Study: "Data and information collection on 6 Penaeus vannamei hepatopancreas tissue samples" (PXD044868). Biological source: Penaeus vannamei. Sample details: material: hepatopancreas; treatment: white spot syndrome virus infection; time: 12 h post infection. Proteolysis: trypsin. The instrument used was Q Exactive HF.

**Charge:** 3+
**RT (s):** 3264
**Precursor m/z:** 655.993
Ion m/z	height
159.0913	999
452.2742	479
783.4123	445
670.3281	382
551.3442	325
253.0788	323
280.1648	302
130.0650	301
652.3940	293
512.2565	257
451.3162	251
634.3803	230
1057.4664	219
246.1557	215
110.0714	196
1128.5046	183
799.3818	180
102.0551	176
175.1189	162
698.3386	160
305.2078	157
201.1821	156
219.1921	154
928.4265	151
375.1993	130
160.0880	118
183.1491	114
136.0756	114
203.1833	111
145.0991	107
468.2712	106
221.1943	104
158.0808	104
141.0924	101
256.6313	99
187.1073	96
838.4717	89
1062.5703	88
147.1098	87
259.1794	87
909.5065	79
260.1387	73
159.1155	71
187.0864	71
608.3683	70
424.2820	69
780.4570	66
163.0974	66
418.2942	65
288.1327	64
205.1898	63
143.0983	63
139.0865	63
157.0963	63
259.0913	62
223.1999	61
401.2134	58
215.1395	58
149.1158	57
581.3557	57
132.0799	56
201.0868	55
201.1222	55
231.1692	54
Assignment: [+304.2054]-FVTWAEETWHEAR, very strong
PTMs: an iTRAQ 8-plex tag on the N-terminus
Elemental formula: C84[13C]7H128N23[15N]O25
Monoisotopic mass: 1964.9688 Da
Share of listed intensity explained: 51%
Cleavages seen: 12 of 12
Cleavage: one end was not made by the enzyme
Ions assigned:
* 102.0551 = imm. E
* 110.0714 = imm. H
* 159.0913 = imm. W
* 175.1189 = y1
* 201.0868 = int(AE)
* 201.1222 = int(VT)
* 246.1557 = y2
* 256.6313 = y4++
* 259.0913 = int(EE)
* 260.1387 = int(TW-CO)
* 288.1327 = int(TW)
* 375.1993 = y3
* 424.2820 = a1
* 452.2742 = b1
* 512.2565 = y4
* 551.3442 = b2
* 634.3803 = b3-H2O
* 652.3940 = b3
* 698.3386 = y5
* 799.3818 = y6
* 838.4717 = b4
* 909.5065 = b5
* 928.4265 = y7
* 1057.4664 = y8
* 1128.5046 = y9